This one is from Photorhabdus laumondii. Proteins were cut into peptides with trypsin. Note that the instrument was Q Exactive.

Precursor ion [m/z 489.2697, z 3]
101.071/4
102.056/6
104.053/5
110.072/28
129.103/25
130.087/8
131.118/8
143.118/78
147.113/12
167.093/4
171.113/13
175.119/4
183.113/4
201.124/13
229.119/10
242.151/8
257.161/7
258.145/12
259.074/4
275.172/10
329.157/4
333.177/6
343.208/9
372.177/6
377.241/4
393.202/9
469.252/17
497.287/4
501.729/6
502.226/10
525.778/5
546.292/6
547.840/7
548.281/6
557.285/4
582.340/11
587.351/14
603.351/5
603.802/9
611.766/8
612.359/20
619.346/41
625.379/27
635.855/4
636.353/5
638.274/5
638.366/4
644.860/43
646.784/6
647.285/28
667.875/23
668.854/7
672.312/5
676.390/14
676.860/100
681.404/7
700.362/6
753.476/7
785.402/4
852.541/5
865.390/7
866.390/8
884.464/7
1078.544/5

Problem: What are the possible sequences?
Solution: IDGRPVM[+15.9949]VIGHQK, almost certain

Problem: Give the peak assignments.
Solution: immonium Q (101.071), immonium M (104.053), immonium H (110.072), y1-H2O (129.103), y1-NH3 (130.087), int. IG-CO (143.118), y1 (147.113), int. IG (171.113), a2 (201.124), b2 (229.119), y2-H2O (257.161), a3 (258.145), y2 (275.172), int. DGR (329.157), b7^2+ (393.202), y4 (469.252), y5 (582.340), y11-CH4SO^2+ (587.351), y11^2+ (619.346), b6 (638.366), y12-CH4SO^2+ (644.860), y12^2+ (676.860), y6 (681.404), b7 (785.402), b8 (884.464)

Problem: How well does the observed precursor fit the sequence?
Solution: Taking 489.2696 as the calculated m/z, the error equals +0.1 ppm.

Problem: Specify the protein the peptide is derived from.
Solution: Acetyl-coenzyme A carboxylase carboxyl transferase subunit alpha (accA, Q7N8N1), residues 108 to 120.

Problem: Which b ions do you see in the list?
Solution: b2, b6, b7 and b8.